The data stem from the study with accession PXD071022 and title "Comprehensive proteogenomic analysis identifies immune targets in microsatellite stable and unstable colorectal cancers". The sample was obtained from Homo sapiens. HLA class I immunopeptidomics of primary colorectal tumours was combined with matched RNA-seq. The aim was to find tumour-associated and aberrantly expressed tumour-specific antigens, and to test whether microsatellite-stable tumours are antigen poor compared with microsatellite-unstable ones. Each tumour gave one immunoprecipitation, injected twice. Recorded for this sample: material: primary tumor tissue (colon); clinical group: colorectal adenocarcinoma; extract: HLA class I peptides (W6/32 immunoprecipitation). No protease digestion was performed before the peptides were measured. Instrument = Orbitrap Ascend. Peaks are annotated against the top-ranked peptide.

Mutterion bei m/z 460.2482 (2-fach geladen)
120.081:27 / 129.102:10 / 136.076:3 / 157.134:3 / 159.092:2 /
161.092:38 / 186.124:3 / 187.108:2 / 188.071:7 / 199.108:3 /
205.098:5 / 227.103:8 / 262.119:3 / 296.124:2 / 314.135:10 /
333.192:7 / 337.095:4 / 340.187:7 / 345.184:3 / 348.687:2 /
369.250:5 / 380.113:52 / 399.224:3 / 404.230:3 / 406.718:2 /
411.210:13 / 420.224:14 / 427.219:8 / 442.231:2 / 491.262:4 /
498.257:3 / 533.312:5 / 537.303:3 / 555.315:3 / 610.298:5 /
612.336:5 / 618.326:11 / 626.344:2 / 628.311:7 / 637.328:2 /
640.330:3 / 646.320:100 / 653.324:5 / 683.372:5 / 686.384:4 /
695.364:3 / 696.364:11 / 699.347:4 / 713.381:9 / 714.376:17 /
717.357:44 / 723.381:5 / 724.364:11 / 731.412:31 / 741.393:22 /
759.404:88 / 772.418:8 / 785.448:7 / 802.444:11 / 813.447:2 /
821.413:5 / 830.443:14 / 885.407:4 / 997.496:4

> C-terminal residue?
Alanine (A)

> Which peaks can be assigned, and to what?
161.092 y2+ | 772.418 y8+ | 205.098 b2+ | 333.192 b3+ | 420.224 b4+ | 646.320 b6+ | 759.404 b7+ | 830.443 b8+ | 628.311 b6-H2O+ | 741.393 b7-H2O+ | 406.718 b8-H2O++ | 618.326 a6+ | 731.412 a7+ | 802.444 a8+ | 186.124 internal GK | 199.108 internal PE-CO | 227.103 internal PE | 296.124 internal SPE-H2O | 314.135 internal SPE | 340.187 internal PEI | 427.219 internal SPEI | 442.231 internal KSPE | 120.081 F immonium

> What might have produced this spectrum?
FGKSPEIAA
Estimated probability: 99%

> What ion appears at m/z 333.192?
The ion b3+ gives the peak at m/z 333.192; it corresponds to the first 3 residues (FGK), charge 1+.

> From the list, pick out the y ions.
y2 and y8.